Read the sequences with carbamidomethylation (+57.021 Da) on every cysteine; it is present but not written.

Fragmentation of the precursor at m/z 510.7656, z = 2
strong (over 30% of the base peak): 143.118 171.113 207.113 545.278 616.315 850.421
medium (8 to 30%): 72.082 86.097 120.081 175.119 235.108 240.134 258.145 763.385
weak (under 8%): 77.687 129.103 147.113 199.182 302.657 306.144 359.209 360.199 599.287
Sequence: AVSFAGQNAR (prob. 0.99)
PTMs: none
Formula: C43H69N15O14
Error: +1.8 ppm
Intensity explained: 93%
Bond coverage: 6 of 9
What each peak is: 72.082: imm. V, 120.081: imm. F, 143.118: a2, 171.113: b2, 175.119: y1, 207.113: internal SF-CO, 235.108: internal SF, 240.134: b3-H2O, 258.145: b3, 306.144: internal SFA, 360.199: y3, 545.278: y5, 599.287: y6-NH3, 616.315: y6, 763.385: y7, 850.421: y8

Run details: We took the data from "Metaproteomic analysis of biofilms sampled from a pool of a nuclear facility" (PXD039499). The proteins were cleaved with trypsin. The spectra were recorded on Q Exactive HF.